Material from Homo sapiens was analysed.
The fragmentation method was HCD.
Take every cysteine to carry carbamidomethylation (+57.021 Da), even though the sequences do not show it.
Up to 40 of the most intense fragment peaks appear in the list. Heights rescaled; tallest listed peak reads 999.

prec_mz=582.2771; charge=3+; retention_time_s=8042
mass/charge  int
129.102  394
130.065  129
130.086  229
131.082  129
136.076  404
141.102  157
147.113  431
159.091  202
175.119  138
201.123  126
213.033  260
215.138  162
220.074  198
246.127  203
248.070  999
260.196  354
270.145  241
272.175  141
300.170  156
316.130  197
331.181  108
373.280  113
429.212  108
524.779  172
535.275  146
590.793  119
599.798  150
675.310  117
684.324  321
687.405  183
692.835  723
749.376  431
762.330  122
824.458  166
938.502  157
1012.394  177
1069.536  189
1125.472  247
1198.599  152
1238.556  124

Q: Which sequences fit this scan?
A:
#1 SCIWEMNHNAEILK, 99%

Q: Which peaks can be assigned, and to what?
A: y1-18 at 129.102, y1-17 at 130.086, y1 at 147.113, immonium W at 159.091, a2 at 220.074, b2 at 248.070, y2 at 260.196, internal IW-28 at 272.175, internal IW at 300.170, internal WE at 316.130, y3 at 373.280, internal IWE at 429.212, y9^2+ at 535.275, y10-18^2+ at 590.793, y10^2+ at 599.798, y11-17^2+ at 684.324, y6 at 687.405, y11^2+ at 692.835, y12^2+ at 749.376, y7 at 824.458, y8 at 938.502, y9 at 1069.536

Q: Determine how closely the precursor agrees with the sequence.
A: Using the theoretical m/z of 582.2764, one obtains an error of +1.3 ppm.

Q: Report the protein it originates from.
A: Exosome complex exonuclease RRP44 (DIS3, Q9Y2L1), residues 561 to 574.

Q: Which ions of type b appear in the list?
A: b2.